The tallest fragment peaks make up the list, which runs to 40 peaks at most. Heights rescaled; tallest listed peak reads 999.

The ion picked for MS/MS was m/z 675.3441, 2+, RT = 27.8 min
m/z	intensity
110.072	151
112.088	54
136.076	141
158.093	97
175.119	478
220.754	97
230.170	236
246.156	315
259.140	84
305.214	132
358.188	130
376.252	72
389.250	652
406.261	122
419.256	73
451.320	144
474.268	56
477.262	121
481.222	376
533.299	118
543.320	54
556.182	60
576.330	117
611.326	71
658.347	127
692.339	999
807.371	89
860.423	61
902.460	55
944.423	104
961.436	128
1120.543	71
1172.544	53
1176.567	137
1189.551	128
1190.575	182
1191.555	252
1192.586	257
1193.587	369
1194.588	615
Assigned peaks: y6 (692.339), y3 (389.250), y1 (175.119), b6(2+) (481.222), imm. H (110.072), tag ion (305.214), b4(2+) (358.188), b6 (961.436), b3 (658.347), b1 (406.261), y8 (944.423), y1-17 (158.093), y7 (807.371), y2-17 (259.140), imm. R-17 (112.088), b2 (543.320)
Best hit: [+304.2071]-THDGMDLTR (confidence 0.99)
PTMs: a TMTpro tag on the N-terminus; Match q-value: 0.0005; Source protein: Guanosine nucleotide diphosphate dissociation inhibitor 2 (GDI2, O24653); Location: 156-164; Organism: Arabidopsis thaliana; Order not shown by the fragments: M5-D6, L7-T8

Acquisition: Biological source: Arabidopsis thaliana. Sample conditions: material: seedlings; medium: MS solid medium. Proteins were subjected to digestion with trypsin. Spectra were recorded on Q Exactive HF using HCD fragmentation.